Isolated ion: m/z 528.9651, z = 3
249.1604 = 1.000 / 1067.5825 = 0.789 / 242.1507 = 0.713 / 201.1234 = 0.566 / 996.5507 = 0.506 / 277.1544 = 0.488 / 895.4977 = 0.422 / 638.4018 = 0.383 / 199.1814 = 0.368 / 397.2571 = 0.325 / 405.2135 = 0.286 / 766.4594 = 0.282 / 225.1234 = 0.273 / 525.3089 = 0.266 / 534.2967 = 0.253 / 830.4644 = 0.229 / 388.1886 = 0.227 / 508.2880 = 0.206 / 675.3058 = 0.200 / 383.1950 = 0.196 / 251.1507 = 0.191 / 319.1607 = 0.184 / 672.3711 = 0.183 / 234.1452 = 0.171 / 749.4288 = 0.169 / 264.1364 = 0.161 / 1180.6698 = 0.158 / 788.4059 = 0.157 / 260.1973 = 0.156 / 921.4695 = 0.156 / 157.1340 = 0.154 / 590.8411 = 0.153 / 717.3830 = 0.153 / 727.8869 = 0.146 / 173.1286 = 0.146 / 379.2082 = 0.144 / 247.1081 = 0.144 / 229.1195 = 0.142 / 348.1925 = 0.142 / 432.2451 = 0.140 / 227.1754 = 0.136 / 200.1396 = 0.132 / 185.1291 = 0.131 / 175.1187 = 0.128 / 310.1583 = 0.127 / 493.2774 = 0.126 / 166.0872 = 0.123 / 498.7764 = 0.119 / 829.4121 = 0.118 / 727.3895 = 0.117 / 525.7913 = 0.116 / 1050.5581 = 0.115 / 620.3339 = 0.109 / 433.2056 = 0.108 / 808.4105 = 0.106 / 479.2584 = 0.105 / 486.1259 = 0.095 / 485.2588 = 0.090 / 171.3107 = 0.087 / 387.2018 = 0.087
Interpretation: IQYLATEQIQHIK [99%]
Modified residues: none; Share of listed intensity explained: 64%; Residues the ladder does not order: I1-Q2, I12-K13
Peak labels: y2 (260.20), y3 (397.26), y4 (525.31), y5 (638.40), y6 (766.46), y7 (895.50), y8 (996.55), y8++ (498.78), y9 (1067.58), y9++ (534.30), y10 (1180.67), y10++ (590.84), y11++ (672.37), b2 (242.15), b3 (405.21), y4-NH3 (508.29), y6-NH3 (749.43), y9-NH3 (1050.56), y12-H2O++ (727.39), y12-NH3++ (727.89), b2-NH3 (225.12), b3-H2O (387.20), b3-NH3 (388.19), LA-CO internal (157.13), LA internal (185.13), YL-CO internal (249.16), HI internal (251.15), YL internal (277.15), YLA internal (348.19), IQH internal (379.21)

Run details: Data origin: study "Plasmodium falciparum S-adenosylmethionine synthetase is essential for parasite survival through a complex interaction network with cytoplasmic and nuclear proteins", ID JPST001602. Sample details: organism: Plasmodium falciparum; strain: NF54; extract: streptavidin pull-down of biotinylated proteins; method: nanoLC-MS/MS Orbitrap Exploris 480 DDA positive mode. The proteins had been digested by trypsin. Fragmentation type: HCD.